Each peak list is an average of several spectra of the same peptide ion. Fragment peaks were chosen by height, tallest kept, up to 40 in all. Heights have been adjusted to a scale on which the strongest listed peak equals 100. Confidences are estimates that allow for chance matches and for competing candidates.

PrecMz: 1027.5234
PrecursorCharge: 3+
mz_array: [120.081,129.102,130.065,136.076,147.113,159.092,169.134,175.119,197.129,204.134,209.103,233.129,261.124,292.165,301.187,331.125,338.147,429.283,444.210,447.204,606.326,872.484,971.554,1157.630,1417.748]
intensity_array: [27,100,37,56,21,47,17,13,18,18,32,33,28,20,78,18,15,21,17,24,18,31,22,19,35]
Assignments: 147.113 -> y1 | 204.134 -> y2 | 301.187 -> y3 | 429.283 -> y4 | 872.484 -> y8 | 971.554 -> y9 | 1157.630 -> y10 | 1417.748 -> y12 | 292.165 -> b2 | 606.326 -> b5 | 129.102 -> y1-H2O | 169.134 -> PV-CO internal | 197.129 -> PV internal | 233.129 -> PY-CO internal | 261.124 -> PY internal | 331.125 -> SNE internal | 444.210 -> SNEL internal | 447.204 -> PYW internal | 120.081 -> imm F | 136.076 -> imm Y | 159.092 -> imm W
First choice: YKEGKPVFYYTWTPYWVSNELKPGK (prob. 90%)
Formula: C151H210N32O38
Backbone bonds with an ion: 10 of 24
Protein: Glycine betaine/proline betaine-binding periplasmic protein (proX, P0AFM2)

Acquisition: Species of origin: Escherichia coli. The spectra were recorded with HCD fragmentation.